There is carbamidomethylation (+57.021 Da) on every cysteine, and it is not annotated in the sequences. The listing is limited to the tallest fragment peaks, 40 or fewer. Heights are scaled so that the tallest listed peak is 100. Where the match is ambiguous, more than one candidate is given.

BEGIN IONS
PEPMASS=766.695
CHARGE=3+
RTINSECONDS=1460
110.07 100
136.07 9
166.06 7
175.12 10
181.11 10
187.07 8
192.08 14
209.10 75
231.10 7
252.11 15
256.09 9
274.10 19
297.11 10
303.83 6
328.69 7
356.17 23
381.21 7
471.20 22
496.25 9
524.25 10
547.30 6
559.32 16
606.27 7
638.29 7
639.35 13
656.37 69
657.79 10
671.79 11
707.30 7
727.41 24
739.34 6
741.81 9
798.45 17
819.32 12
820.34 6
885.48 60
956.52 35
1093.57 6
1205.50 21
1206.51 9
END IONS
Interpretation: ADSIHNTYSTDHASAAPPSVTR
P(correct): 99%
Modifications: none; Stretches of unproven order: A1-D2, I4-H5, Y8-D11, P18-T21
Annotated peaks:
- y(1), 175.12
- y(5), 559.32
- y(6), 656.37
- y(6)^2, 328.69
- y(7), 727.41
- y(8), 798.45
- y(9), 885.48
- y(10), 956.52
- y(11), 1093.57
- y(11)^2, 547.30
- b(2), 187.07
- b(3), 274.10
- b(5), 524.25
- b(6), 638.29
- b(7), 739.34
- b(11), 1205.50
- b(12)^2, 671.79
- b(13)^2, 707.30
- y(6)-NH3, 639.35
- b(3)-H2O, 256.09
- b(14)-H2O^2, 741.81
- a(5), 496.25
- int. HA-CO, 181.11
- int. HA, 209.10
- int. HN, 252.11
- int. PPSV, 381.21
- immonium H, 110.07
- immonium Y, 136.07

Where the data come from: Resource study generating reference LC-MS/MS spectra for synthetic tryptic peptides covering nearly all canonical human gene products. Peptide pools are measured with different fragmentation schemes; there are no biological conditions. Sample details: run type: standard. Fragmentation: HCD. Material: synthetic peptides.